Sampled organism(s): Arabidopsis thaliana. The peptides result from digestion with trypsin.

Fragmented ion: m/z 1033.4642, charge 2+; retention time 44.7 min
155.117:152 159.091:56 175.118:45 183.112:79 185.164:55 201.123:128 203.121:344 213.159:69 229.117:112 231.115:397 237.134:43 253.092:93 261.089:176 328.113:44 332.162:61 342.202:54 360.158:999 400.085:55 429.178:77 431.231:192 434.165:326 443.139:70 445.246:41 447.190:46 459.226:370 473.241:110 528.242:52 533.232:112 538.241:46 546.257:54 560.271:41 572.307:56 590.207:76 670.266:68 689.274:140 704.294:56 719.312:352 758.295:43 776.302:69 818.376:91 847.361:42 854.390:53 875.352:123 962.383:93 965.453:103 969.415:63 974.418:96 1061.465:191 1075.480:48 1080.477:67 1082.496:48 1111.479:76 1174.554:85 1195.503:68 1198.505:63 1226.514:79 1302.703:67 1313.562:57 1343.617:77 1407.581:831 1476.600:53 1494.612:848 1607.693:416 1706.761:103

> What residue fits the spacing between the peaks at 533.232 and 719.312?
Subtraction gives 186.080, which matches the residue mass of tryptophan (W) (186.079).

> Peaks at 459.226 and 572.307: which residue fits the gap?
The match is leucine or isoleucine (L/I): gap 113.081, residue mass 113.084.

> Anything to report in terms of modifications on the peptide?
No, there is none to report.

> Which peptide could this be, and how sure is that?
{"VMEVISPDDDFVWVHDY": "99%"}

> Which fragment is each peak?
360.158: b3
1494.612: y12
1407.581: y11
1607.693: y13
231.115: b2
459.226: b4
719.312: y5
203.121: a2
434.165: y3
431.231: a4
261.089: int(ME)
689.274: int(PDDDFV)
201.123: int(IS)
533.232: y4
229.117: int(EV)
473.241: int(MEVI)
965.453: y7
1706.761: y14
253.092: int(HD)
818.376: y6
183.112: int(IS-H2O)
590.207: int(PDDDF)
443.139: int(PDDD)
213.159: int(VI)
1195.503: y9
1080.477: y8
332.162: a3
704.294: y11++
572.307: b5
159.091: immonium W
185.164: int(VI-CO)
342.202: int(EVI)
1476.600: y12-H2O
538.241: int(WVHD)
328.113: int(PDD)
237.134: int(VH)

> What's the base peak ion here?
Ion b3 is the peak at m/z 360.158: the first 3 residues (VME), charge 1+.

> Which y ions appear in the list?
y3, y4, y5, y6, y7, y8, y9, y11, y12, y13 and y14.

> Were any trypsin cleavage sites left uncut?
Missed cleavages: none.

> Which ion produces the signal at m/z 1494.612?
The signal at m/z 1494.612 corresponds to y12, namely the last 12 residues (SPDDDFVWVHDY), charge 1+.